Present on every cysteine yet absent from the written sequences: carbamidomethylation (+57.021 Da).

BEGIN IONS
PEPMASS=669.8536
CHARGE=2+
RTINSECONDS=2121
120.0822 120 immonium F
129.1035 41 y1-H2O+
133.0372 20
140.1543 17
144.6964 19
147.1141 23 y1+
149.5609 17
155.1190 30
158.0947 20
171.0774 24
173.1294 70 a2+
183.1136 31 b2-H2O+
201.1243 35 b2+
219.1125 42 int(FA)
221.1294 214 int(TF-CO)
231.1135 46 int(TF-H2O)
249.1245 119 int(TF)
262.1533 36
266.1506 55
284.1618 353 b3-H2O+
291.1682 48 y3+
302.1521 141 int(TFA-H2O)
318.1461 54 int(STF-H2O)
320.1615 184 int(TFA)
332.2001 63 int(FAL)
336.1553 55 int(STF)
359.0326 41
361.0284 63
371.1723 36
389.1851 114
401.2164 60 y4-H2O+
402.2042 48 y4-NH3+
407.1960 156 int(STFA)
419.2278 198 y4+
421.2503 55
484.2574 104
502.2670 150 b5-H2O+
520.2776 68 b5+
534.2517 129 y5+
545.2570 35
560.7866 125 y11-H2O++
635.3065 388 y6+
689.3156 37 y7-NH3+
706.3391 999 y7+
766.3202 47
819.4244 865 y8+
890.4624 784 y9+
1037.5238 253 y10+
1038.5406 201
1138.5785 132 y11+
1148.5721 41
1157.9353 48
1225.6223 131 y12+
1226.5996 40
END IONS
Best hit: LSTFALATDQGSK, probability 99%
Calculated mass: 1337.6827 Da | Intensity explained: 85% | Bonds covered: 11 of 12 | Protein match: Ragulator complex protein LAMTOR3 (LAMTOR3, Q9UHA4) | Residues: 50-62 | Species: Homo sapiens

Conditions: The sample was taken from Homo sapiens. The technique used to fragment the peptides was HCD.